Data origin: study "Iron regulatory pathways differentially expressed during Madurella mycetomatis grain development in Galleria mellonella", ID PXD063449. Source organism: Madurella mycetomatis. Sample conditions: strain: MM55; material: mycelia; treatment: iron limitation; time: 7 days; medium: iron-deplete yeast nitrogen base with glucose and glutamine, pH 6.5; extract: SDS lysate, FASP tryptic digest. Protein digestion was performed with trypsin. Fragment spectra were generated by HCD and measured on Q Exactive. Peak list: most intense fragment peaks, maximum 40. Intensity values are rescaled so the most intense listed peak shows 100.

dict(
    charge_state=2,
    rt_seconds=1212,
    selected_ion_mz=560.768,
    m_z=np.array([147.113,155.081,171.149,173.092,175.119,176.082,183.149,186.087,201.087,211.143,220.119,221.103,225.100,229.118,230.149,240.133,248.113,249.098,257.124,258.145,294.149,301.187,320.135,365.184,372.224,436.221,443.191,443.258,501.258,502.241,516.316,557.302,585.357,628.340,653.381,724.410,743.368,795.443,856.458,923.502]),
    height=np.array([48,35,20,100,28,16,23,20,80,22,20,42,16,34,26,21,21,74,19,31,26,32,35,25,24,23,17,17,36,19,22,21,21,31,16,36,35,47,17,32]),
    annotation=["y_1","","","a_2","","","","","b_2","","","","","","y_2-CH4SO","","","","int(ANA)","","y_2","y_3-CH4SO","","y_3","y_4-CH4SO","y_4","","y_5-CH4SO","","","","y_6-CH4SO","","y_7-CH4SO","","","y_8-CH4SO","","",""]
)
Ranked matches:
1. AELDANAAAM(ox)K (prob. 99%)
PTMs: oxidation on M10 | Molecular formula: C45H77N13O18S | Monoisotopic mass: 1119.5230 Da | Backbone bonds with an ion: 5 of 10 | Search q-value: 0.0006 | Source protein: 5-methyltetrahydropteroyltriglutamate--homocysteine S-methyltransferase (MMYC01_210175, A0A175VRB1) | Species: Madurella mycetomatis | Precursor neutral mass: 1119.521 Da | Stretches of unproven order: A1-E2, L3-A7
Probable co-eluting peptide: VVQAAHEVIR (2+), giving 175.119 -> y_1; 516.316 -> y_4; 724.410 -> y_6; 795.443 -> y_7; 923.502 -> y_8